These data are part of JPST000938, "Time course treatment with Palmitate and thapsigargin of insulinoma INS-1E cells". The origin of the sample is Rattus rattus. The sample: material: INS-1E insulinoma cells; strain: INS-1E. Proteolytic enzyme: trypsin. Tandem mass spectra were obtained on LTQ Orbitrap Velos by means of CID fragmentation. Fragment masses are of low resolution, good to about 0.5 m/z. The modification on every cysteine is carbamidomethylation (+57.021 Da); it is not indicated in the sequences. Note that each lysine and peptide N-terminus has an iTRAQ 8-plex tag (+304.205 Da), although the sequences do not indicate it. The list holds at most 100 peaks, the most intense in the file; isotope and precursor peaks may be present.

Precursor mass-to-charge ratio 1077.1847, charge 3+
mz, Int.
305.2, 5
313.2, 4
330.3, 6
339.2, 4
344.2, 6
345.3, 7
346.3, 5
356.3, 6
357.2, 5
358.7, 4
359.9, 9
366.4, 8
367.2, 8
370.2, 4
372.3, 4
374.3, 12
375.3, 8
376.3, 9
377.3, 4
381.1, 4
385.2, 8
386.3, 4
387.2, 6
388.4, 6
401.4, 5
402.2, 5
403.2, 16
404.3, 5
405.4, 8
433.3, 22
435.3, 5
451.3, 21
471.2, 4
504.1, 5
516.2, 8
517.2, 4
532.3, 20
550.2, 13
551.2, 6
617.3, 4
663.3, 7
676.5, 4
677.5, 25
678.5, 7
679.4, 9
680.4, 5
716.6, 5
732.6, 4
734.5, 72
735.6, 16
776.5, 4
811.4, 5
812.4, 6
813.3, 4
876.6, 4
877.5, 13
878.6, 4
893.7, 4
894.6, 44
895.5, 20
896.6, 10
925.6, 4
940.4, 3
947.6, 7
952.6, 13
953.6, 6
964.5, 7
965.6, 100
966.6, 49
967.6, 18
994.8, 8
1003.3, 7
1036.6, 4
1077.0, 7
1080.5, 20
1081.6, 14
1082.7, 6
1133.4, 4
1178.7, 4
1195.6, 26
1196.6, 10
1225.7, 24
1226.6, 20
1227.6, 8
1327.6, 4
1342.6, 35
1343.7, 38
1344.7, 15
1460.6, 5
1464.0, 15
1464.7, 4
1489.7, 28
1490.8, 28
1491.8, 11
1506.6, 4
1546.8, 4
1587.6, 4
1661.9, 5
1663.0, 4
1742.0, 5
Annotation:
- y1 +K, 451.3
- y3 +PE, 677.5
- y3 2+, 339.2
- y4 +G, 734.5
- y5 +C, 894.6
- y6 +A, 965.6
- y8 +FI, 1225.7
- b1 +Q, 433.3
- b2 +V, 532.3
- b3 +M(ox), 679.4
- b5 +CL, 952.6
- b6 +Q, 1080.5
- b7 +D, 1195.6
- b8 +F, 1342.6
- b9 +F, 1489.7
- b10 +G, 1546.8
- b11 +D, 1661.9
- y5-NH3, 877.5
- y6-H2O, 947.6
- b7-NH3, 1178.7
- a1, 405.4
- a4, 811.4
- y3 13C, 678.5
- b3 13C, 680.4
- y4 13C, 735.6
- y5-NH3 13C, 878.6
- y5 13C, 895.5
- b5 13C, 953.6
- y6 13C, 966.6
- b6 13C, 1081.6
- b7 13C, 1196.6
- y8 13C, 1226.6
- b9 13C, 1490.8
- b11 13C, 1663.0
Assignment: QVM(ox)CLQDFFGDDDIFIACGPEK
Estimated probability: 99%
Monoisotopic mass: 3228.5391 Da
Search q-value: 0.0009
Neutral mass: 3228.532 Da
Order not shown by the fragments: C4-L5, D12-I14, F15-I16, P20-E21